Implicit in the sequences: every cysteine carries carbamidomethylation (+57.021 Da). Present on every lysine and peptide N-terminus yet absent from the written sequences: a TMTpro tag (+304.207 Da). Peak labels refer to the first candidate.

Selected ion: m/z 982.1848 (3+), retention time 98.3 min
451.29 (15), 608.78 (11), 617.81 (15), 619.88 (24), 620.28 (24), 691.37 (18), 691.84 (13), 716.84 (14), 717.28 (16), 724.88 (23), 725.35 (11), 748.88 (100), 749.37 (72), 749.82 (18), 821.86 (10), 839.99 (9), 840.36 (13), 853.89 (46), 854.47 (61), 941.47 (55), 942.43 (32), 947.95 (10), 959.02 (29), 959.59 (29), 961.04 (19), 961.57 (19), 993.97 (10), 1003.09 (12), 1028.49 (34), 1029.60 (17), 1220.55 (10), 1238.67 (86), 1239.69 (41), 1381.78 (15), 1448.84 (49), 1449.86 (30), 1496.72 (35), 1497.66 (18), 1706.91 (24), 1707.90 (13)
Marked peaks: y1 at 451.29, b8^2 at 617.81, y8^2 at 619.88, b9^2 at 691.37, y10^2 at 724.88, b10^2 at 748.88, b12^2 at 853.89, y5 at 941.47, y5 13C at 942.43, b14^2 at 959.02, b15-NH3^2 or b15-H2O^2 at 993.97, y6 at 1028.49, y6 13C at 1029.60, y8-H2O at 1220.55, y8 at 1238.67, y8 13C at 1239.69, b9 at 1381.78, y10 at 1448.84, y10 13C at 1449.86, b10 at 1496.72, b10 13C at 1497.66, b12 at 1706.91, b12 13C at 1707.90
Best match: VQFHVM[Oxidation]TAFDPLPISPYDDK (90%)
Modifications: oxidation on M6 | Molecular formula: C124[13C]14H208N26[15N]4O38S | Precursor error: -0.4 ppm | Precursor neutral mass: 2943.533 Da | Order not shown by the fragments: V1-A8, P11-L12, P13-I14, P16-D19

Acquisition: The sample is from Macaca mulatta. Conditions of this sample: run type: fraction series; material: seminal fluid; mixed conditions: pre-THC, moderate THC, heavy THC and post-discontinuation samples plus pooled reference. Proteins were cut into peptides with trypsin. Instrument | Orbitrap Fusion. The fragment scans are low resolution (about ±0.5 m/z).